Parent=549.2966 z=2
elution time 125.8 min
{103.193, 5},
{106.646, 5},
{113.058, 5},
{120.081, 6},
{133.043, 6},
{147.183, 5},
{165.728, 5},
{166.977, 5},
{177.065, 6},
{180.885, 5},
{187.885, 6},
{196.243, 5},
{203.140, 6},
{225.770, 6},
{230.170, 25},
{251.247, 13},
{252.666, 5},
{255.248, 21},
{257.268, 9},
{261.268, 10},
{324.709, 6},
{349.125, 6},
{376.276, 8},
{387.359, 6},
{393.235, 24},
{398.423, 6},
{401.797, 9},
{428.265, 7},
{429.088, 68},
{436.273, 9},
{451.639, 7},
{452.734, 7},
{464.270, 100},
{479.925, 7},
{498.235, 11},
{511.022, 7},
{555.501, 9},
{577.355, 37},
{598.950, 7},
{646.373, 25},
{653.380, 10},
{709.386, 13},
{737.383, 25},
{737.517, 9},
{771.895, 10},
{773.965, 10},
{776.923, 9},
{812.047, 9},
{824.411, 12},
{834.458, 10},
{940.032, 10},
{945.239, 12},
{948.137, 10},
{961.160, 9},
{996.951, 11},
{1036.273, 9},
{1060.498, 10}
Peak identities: 133.043 imm. C(cam), 203.140 y2, 230.170 intact tag, 393.235 b1, 436.273 a2, 464.270 b2, 577.355 b3, 709.386 a4, 737.383 b4, 824.411 b5
Proposed sequence: [TMT6plex]-YAIC[Carbamidomethyl]SALA
Est. probability: 99%
Modified residues: a TMT 6/10/11-plex tag on the N-terminus and carbamidomethylation on C4; Molecular formula: C46[13C]4H81N10[15N]O14S; Intensity explained: 36%; Bond coverage: 6 of 7; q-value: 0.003; Precursor neutral mass: 1096.579 Da; Termini: one end was not made by the enzyme; Stretches of unproven order: L7-A8

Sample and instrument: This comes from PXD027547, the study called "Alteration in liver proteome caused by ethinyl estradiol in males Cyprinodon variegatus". Biological source: Cyprinodon variegatus. The sample: run type: fraction series; material: liver; sex: male; TMT mix: 5 ethinyl estradiol 100 ng/L pools and 5 solvent control (DMSO) pools; time: 7 days exposure. Proteins were proteolysed with trypsin. Measured on LTQ Orbitrap Elite.